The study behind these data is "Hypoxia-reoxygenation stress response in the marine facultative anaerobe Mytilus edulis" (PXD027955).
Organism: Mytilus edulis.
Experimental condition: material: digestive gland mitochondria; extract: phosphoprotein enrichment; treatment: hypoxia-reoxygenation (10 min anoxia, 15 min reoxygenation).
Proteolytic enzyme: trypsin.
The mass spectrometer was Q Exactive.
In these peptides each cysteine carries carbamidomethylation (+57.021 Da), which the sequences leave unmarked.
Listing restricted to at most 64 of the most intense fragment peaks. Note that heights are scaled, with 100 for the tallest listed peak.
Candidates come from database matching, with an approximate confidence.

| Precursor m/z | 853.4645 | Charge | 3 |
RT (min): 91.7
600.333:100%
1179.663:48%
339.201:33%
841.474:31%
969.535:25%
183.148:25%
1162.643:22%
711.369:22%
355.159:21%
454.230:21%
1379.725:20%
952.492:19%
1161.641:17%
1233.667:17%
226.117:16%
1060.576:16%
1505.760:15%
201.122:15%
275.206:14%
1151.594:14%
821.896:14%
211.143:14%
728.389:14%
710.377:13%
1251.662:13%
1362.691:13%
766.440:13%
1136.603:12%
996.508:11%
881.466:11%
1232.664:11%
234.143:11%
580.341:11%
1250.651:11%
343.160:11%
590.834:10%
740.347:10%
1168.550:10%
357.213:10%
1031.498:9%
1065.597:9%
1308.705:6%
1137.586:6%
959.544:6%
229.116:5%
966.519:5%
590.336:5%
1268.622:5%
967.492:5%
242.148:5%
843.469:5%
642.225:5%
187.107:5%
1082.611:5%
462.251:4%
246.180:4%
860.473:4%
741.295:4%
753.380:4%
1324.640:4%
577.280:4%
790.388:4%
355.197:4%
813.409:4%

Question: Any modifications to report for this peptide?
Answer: No, none to report.

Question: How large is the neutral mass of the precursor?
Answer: By the relation M = (m/z − 1.00728) × 3, M is 2557.372 Da.

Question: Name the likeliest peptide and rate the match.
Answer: IKDAPLQDGGVGVEPIQLQPQEVK (0.99)

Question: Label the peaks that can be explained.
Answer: 183.148 internal-PL-CO, 201.122 internal-VE-CO, 211.143 internal-PL, 226.117 internal-QP, 229.116 internal-VE, 242.148 internal-LQ, 246.180 y2, 339.201 b3-H2O, 355.159 internal-PQE, 357.213 b3, 454.230 internal-PLQD, 580.341 internal-PIQLQ, 590.336 y10^2+, 600.333 y5, 710.377 y6-H2O, 711.369 y6-NH3, 728.389 y6, 766.440 b7, 841.474 y7, 881.466 b8, 952.492 y8-NH3, 969.535 y8, 1065.597 y9-NH3, 1082.611 y9, 1151.594 b12, 1161.641 y10-H2O, 1162.643 y10-NH3, 1179.663 y10, 1232.664 b13-H2O, 1233.667 b13-H2O isotope, 1250.651 b13, 1251.662 b13 isotope, 1308.705 y11, 1362.691 b14-NH3, 1379.725 b14

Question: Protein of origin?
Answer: Integrin beta (MEDL_40100, A0A8S3T154), residues 199 to 222 (other genes whose proteins hold it: 1).

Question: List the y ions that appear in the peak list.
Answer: y2, y5, y6, y7, y8, y9, y10 and y11.

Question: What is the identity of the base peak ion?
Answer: m/z 600.333 is identified as y5, representing the last 5 residues (PQEVK), charge 1+.

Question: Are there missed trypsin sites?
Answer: missed=1; after K2.